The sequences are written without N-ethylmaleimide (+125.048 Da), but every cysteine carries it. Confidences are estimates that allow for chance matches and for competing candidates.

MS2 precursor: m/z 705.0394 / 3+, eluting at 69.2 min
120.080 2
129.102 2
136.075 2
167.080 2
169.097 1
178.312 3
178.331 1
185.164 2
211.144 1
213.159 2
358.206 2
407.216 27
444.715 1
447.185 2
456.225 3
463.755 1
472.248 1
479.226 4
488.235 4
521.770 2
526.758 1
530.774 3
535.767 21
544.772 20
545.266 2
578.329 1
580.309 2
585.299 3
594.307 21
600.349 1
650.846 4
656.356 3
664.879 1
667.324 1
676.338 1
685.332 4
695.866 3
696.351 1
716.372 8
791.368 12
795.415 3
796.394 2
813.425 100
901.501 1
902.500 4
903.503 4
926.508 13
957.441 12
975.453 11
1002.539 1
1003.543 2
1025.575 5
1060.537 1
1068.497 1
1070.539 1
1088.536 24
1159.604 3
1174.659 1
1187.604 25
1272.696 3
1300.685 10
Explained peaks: 358.206 y3 | 472.248 y4 | 716.372 y6 | 813.425 y7 | 407.216 y7 2+ | 926.508 y8 | 463.755 y8 2+ | 1025.575 y9 | 676.338 b6 | 791.368 b7 | 444.715 b8 2+ | 975.453 b9 | 488.235 b9 2+ | 1088.536 b10 | 544.772 b10 2+ | 1187.604 b11 | 594.307 b11 2+ | 1300.685 b12 | 650.846 b12 2+ | 129.102 y1-H2O | 796.394 y7-NH3 | 957.441 b9-H2O | 479.226 b9-H2O 2+ | 535.767 b10-H2O 2+ | 585.299 b11-H2O 2+ | 1060.537 a10 | 1159.604 a11 | 1272.696 a12 | 169.097 int(PA) | 185.164 int(LV-CO) | 211.144 int(IP) | 213.159 int(LV) | 447.185 int(PAYD) | 456.225 int(PPFN) | 667.324 int(PPFNPN) | 120.080 Imm-F | 136.075 Imm-Y
Shortlist:
1. STRPAYDPSLVIPPFNPNK (almost certain)
Modified residues: none
Chemical formula: C97H149N25O28
Theoretical neutral mass: 2112.1004 Da
Precursor mass error: -1.9 ppm
Backbone bonds with an ion: 10 of 18
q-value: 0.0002

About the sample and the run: The study covers Yarrowia lipolytica and Rhodotorula toruloides. Sample details: strain: IFO0880; material: cells; method: label-free data-dependent acquisition, Orbitrap Fusion Lumos. The enzyme used for digestion was trypsin. Fragmentation = HCD.